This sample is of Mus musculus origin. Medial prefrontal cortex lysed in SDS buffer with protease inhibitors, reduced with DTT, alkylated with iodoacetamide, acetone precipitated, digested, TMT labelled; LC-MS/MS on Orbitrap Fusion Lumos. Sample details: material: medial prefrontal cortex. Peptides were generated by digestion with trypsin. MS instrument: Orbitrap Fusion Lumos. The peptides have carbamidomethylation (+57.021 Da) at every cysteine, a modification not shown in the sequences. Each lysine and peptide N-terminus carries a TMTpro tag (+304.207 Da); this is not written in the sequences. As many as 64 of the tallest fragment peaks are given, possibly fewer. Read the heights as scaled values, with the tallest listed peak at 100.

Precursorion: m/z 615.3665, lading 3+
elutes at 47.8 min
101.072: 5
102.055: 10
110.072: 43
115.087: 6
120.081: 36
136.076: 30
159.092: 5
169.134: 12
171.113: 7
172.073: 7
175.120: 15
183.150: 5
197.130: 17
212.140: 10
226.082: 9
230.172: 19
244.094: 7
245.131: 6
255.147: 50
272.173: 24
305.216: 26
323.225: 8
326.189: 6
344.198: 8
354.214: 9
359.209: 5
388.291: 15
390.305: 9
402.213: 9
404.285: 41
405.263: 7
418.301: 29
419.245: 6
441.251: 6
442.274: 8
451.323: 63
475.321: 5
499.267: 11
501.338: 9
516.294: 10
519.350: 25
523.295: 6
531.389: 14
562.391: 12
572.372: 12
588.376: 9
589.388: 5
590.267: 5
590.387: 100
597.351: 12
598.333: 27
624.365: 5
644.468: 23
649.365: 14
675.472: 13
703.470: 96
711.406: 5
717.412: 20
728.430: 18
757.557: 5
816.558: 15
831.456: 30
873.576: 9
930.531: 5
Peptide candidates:
  LTALLGNENYK, probability 0.99
PTMs: only the fixed ones
Formula: C71[13C]14H140N16[15N]4O24
Theoretical neutral mass: 1843.0700 Da
Error: +4.1 ppm
Intensity explained: 46%
Cleavages seen: 8 of 10
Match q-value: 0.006
Organism: Mus musculus
Observed mass: 1843.078 Da
Order not fixed by the main ion series: N7-E8, N9-Y10
Labelled peaks:
- y1 +K, 451.323
- y3 +NY, 728.430
- b1 +L, 418.301
- b2 +T, 519.350
- b3 +A, 590.387
- b4 +L, 703.470
- b5 +L, 816.558
- b6 +G, 873.576
- y3-NH3, 711.406
- b2-H2O, 501.338
- b3-H2O, 572.372
- a1, 390.305
- a3, 562.391
- a4, 675.472
- internal LG, 171.113
- internal GN, 172.073
- internal NE-H2O, 226.082
- internal NE, 244.094
- E immonium, 102.055
- Y immonium, 136.076
- cleaved tag, 305.216